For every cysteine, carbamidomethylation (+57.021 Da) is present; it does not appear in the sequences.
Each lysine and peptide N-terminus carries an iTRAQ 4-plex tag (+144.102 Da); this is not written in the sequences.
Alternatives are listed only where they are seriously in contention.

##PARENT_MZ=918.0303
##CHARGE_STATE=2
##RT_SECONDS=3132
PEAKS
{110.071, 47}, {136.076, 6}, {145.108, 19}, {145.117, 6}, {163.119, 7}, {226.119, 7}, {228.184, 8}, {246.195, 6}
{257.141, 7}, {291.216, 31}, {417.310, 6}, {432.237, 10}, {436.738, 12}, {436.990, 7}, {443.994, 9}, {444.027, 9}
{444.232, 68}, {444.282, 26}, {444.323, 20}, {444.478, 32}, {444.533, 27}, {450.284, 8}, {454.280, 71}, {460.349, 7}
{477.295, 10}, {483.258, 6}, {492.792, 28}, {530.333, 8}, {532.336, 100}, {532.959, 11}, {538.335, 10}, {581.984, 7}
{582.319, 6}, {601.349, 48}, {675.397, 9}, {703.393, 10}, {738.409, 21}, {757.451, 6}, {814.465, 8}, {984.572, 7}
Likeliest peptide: KDPQGLGLHFYK
Confidence: very strong
Lower-ranked matches: none
Modified residues: only the fixed ones
Formula: C78[13C]9H135N20[15N]3O20
Precursor mass error: -0.3 ppm
Intensity explained: 54%
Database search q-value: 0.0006
Order not shown by the fragments: P3-Q4, L6-G7
Fragment matches:
110.071  imm H
136.076  imm Y
145.108  tag ion
226.119  int(PQ)
291.216  y1
417.310  b1
454.280  y2
492.792  b7^2
532.336  b2
601.349  y3
738.409  y4
757.451  b4
814.465  b5
984.572  b7

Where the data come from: The sample was obtained from Homo sapiens. Quantitative proteomics comparing a metastatic clone of the colorectal cancer cell line HCT116 with its non-metastatic parent clone. Samples were iTRAQ 4-plex labelled (metastatic: 116/117. Sample conditions: strain: HCT116; material: cells; health: colorectal cancer; itraq mix: metastatic clone (116, 117) vs non-metastatic parent clone (114, 115). Protease used: trypsin. Data were collected on LTQ Orbitrap Velos.